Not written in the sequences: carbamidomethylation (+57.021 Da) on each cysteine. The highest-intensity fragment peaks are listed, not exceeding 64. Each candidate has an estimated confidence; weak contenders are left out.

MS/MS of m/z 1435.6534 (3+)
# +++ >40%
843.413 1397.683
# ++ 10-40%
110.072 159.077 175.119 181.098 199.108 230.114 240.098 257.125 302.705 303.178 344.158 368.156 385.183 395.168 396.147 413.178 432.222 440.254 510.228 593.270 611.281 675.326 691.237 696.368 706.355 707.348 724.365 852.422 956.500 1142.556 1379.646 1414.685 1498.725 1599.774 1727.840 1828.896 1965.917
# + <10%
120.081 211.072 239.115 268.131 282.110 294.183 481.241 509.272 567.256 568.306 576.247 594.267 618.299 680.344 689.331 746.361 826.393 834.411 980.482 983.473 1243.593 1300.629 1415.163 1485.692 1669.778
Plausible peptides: not identified
Measured neutral mass: 4303.938 Da

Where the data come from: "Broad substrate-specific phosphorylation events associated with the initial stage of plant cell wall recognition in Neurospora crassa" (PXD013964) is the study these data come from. The sample was sourced from Neurospora crassa. The sample: strain: FGSC 2489; genotype: wild type; medium: Vogel's salts, pre-grown on 2% sucrose; treatment: D-galacturonic acid + L-rhamnose; dose: 1 mM each; time: 2 minute; extract: IMAC phosphopeptide enrichment. Analysis was carried out on Q Exactive.